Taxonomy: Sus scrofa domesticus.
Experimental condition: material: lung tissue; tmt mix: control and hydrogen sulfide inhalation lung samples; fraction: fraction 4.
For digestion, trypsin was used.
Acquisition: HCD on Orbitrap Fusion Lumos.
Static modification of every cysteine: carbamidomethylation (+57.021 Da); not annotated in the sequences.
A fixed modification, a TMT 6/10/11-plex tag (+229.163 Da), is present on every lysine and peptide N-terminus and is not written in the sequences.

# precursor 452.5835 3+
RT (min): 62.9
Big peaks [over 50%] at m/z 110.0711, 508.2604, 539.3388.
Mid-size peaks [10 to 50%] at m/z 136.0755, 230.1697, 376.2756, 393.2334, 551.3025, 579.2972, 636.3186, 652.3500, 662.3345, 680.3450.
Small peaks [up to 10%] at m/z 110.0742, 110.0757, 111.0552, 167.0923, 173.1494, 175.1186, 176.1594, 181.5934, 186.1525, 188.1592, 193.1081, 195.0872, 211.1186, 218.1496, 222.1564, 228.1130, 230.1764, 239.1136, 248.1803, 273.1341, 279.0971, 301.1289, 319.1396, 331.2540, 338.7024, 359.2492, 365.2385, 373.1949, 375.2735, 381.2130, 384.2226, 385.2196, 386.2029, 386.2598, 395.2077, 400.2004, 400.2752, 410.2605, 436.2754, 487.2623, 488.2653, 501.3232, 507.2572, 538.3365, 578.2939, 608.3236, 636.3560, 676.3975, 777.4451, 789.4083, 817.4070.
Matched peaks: 110.0711: imm. H; 136.0755: imm. Y; 211.1186: internal TH-CO; 230.1697: cleaved tag; 239.1136: internal TH; 273.1341: internal HY-CO; 301.1289: internal HY; 338.7024: y3++; 359.2492: y1-NH3; 365.2385: a1; 376.2756: y1; 393.2334: b1; 400.2004: b5-H2O++; 508.2604: b2; 539.3388: y2; 551.3025: a3; 579.2972: b3; 652.3500: a4; 662.3345: b4-H2O; 676.3975: y3; 680.3450: b4; 777.4451: y4; 789.4083: a5; 817.4070: b5
Likeliest peptide: YDATHYK [0.99]
Mods: only the fixed ones
Elemental formula: C57[13C]8H96N12[15N]2O17
Share of listed intensity explained: 86%
Bonds covered: 6 of 6
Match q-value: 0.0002